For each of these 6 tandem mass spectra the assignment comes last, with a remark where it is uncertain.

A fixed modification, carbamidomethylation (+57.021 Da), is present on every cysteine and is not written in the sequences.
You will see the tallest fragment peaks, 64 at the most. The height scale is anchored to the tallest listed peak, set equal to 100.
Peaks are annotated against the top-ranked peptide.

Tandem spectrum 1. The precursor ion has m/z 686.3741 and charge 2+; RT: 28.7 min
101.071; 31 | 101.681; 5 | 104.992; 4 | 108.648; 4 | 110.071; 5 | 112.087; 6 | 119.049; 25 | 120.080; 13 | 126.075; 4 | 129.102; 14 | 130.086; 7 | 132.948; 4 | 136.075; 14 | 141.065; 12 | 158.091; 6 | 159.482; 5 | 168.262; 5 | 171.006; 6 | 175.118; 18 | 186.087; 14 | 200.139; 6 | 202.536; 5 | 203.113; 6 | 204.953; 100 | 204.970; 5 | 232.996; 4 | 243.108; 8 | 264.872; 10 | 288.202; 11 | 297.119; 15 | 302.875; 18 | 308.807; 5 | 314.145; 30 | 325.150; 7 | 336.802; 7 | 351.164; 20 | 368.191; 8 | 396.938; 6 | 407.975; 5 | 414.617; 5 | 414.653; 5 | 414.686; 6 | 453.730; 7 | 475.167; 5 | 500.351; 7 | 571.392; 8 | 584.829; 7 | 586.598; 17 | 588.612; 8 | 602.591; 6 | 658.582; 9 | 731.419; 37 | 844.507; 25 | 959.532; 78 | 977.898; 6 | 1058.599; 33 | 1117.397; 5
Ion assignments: 959.532 y8; 731.419 y6; 1058.599 y9; 101.071 Q immonium; 314.145 b3; 844.507 y7; 175.118 y1; 297.119 b3-NH3; 186.087 b2; 288.202 y2; 571.392 y5; 584.829 y10-H2O^2; 500.351 y4; 112.087 R-NH3 immonium; 158.091 a2
Putative peptide: ANQVDICALVLR
Posterior probability: 99%

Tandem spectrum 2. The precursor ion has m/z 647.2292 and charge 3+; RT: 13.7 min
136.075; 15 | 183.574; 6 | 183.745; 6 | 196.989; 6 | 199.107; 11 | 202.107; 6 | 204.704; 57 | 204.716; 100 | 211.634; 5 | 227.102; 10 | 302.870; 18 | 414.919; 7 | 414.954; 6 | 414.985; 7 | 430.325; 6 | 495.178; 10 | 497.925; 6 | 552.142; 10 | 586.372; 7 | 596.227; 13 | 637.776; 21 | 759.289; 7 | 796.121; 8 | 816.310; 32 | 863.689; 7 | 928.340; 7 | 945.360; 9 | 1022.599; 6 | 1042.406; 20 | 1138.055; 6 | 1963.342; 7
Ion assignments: 816.310 y6; 1042.406 y8; 136.075 Y immonium; 596.227 y4; 552.142 b4; 495.178 y3; 945.360 y7; 759.289 y5
Putative peptide: CDM(+15.99)EVSCPEGYTCCR
Posterior probability: 99%

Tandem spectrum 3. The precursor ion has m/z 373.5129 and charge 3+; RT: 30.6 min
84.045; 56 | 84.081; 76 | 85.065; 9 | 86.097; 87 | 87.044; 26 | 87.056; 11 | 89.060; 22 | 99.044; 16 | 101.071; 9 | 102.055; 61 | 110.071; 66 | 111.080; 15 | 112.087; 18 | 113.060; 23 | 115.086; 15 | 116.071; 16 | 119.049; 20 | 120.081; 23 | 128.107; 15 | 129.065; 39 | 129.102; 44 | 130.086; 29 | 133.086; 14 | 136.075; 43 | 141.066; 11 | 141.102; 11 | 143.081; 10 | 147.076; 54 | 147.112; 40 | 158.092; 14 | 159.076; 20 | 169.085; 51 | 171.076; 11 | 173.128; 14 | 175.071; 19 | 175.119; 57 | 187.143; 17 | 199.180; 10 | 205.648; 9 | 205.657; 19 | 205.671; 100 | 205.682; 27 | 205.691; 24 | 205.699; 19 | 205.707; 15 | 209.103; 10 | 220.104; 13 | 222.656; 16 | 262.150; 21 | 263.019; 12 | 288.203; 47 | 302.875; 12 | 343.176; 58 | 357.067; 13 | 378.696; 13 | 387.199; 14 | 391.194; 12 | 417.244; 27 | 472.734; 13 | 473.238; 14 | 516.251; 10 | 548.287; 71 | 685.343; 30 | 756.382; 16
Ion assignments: 86.097 L/I immonium; 548.287 y4; 110.071 H immonium; 102.055 E immonium; 343.176 y5^2; 175.119 y1; 84.045 E-H2O immonium; 147.076 a2; 288.203 y2; 685.343 y5; 417.244 y3; 175.071 b2; 112.087 R-NH3 immonium; 756.382 y6; 158.092 y1-NH3; 473.238 y8^2 13C; 378.696 y6^2; 472.734 y8^2; 516.251 y9^2
Putative peptide: SSSTAHMELR
Posterior probability: 99%

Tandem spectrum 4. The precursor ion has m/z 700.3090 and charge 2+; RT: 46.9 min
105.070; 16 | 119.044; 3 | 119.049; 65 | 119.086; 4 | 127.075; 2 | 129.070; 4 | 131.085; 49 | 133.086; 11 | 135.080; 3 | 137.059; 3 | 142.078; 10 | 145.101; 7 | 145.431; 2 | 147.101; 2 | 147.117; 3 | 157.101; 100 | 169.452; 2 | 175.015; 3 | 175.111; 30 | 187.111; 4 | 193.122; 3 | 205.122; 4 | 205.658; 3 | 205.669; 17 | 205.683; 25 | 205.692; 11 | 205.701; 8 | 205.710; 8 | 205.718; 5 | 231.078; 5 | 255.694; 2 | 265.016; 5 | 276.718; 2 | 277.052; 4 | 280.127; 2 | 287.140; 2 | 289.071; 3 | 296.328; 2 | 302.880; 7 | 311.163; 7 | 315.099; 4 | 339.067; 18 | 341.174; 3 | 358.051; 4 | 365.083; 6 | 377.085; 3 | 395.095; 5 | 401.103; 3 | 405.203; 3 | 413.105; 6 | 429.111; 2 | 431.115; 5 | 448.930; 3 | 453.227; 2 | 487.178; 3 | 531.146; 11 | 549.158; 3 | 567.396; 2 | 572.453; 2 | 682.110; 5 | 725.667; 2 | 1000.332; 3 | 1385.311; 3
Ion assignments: nothing assigned
Putative peptide: unidentified

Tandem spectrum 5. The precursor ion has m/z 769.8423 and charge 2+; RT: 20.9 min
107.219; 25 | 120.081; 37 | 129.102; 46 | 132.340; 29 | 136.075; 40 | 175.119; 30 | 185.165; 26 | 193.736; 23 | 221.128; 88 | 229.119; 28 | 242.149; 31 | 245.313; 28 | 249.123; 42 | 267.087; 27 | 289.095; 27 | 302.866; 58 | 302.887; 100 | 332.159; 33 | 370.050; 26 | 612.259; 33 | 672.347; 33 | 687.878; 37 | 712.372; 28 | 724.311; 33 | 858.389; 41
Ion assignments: nothing assigned
Putative peptide: no peptide assigned

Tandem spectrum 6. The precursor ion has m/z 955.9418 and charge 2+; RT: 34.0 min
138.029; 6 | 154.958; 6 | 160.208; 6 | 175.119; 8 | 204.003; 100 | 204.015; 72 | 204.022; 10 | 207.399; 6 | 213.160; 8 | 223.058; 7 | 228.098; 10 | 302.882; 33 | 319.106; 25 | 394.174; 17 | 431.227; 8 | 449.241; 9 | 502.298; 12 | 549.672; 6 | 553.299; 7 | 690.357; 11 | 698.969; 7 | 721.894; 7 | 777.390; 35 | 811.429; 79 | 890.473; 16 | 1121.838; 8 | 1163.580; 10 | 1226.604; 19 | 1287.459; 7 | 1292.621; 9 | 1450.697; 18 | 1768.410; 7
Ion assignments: nothing assigned
Putative peptide: unidentified

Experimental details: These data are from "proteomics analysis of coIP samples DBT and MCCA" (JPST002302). This one is from Mus musculus. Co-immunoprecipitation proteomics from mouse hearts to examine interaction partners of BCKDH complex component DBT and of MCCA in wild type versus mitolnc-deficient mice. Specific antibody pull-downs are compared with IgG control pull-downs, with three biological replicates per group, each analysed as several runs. Digestion enzyme: trypsin. Tandem mass spectra were obtained on Q Exactive by means of HCD fragmentation.